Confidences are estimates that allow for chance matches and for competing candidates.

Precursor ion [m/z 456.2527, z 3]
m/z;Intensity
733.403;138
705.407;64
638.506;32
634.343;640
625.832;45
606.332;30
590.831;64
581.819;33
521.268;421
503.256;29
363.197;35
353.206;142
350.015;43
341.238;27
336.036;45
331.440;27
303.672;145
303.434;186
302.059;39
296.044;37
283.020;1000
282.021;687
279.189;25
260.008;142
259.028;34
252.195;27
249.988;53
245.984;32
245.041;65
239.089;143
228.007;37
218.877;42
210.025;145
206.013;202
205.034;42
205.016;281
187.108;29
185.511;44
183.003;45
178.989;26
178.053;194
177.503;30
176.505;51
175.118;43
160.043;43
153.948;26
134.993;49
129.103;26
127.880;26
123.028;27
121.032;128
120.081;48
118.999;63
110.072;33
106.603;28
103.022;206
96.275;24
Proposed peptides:
- VSQRYVIGTSTR: 99%
Modifications: none
Calculated mass: 1365.7365 Da
Error: -0.1 ppm
Explained intensity: 25%
Bond coverage: 6 of 11
From protein: Large ribosomal subunit protein eL6 (Dvir\GJ24129, B4M101)
Protein positions: 159-170
Measured neutral mass: 1365.736 Da
Annotation: 175.12: y1; 363.20: y3; 521.27: y5; 590.83: y10^2; 187.11: b2; 634.34: b5; 733.40: b6; 503.26: y5-18; 581.82: y10-18^2; 625.83: y11-17^2; 606.33: a5; 705.41: a6

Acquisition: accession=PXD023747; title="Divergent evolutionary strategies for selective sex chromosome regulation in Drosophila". Sample from Drosophila virilis. Sample details: treatment: FLAG-only control pull-down; extract: anti-FLAG affinity purification, on-bead tryptic digest. For digestion, trypsin was used. Acquisition: HCD on Q Exactive HF.